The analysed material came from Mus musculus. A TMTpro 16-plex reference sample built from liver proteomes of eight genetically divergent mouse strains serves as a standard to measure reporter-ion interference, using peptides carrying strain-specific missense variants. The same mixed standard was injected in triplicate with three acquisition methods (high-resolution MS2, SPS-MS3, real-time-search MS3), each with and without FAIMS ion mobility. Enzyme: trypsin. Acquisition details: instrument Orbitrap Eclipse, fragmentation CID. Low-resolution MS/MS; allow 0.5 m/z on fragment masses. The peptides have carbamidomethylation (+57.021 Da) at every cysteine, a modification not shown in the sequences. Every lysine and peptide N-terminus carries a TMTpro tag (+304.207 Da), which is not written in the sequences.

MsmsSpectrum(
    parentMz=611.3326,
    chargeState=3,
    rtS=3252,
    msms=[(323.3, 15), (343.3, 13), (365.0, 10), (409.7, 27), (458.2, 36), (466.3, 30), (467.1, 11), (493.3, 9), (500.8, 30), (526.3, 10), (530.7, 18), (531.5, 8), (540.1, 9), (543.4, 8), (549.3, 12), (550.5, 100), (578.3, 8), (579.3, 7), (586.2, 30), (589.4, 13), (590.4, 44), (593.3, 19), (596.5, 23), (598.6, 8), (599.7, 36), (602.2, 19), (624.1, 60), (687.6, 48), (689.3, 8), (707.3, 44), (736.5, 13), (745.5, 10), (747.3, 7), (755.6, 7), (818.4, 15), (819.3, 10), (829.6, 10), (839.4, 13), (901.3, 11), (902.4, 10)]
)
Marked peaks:
ion	m/z
y3	343.3
y4	458.2
y5	586.2
y8	901.3
y10(2+)	543.4
b5	747.3
b6	818.4
b7(2+)	466.3
b10(2+)	624.1
b12(2+)	745.5
b14(2+)	829.6
b12-18(2+)	736.5
y6 or b11(2+)	687.6
b6 isotope	819.3
Peptide matches:
* AQGSVALS(fo)VTQDPAR | 80%
* AQGSVALSVT(fo)QDPAR | 5%
The site of the modification is ambiguous.
Source protein: 3-hydroxyanthranilate 3,4-dioxygenase (Haao, Q78JT3); Residues: 267-281; Measured neutral mass: 1830.976 Da